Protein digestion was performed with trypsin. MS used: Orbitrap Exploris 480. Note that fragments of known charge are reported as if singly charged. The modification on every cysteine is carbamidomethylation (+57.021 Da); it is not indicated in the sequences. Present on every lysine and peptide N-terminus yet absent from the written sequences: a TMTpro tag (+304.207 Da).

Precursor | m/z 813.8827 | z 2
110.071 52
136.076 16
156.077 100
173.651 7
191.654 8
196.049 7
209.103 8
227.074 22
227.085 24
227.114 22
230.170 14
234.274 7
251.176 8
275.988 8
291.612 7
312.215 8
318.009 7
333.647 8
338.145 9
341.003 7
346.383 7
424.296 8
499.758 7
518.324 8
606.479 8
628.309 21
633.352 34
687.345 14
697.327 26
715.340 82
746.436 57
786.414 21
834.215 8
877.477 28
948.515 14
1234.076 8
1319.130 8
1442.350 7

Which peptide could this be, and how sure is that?
AAADLMAYCEAH
Probability: 99%

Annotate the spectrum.
| m/z | ion |
|---|---|
| 110.071 | H immonium |
| 136.076 | Y immonium |
| 156.077 | y1 |
| 209.103 | y2-H2O |
| 227.114 | y2 |
| 338.145 | y3-H2O |
| 518.324 | b3 |
| 633.352 | b4 |
| 746.436 | b5 |
| 877.477 | b6 |
| 948.515 | b7 |

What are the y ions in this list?
y1 and y2.

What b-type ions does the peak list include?
b3, b4, b5, b6 and b7.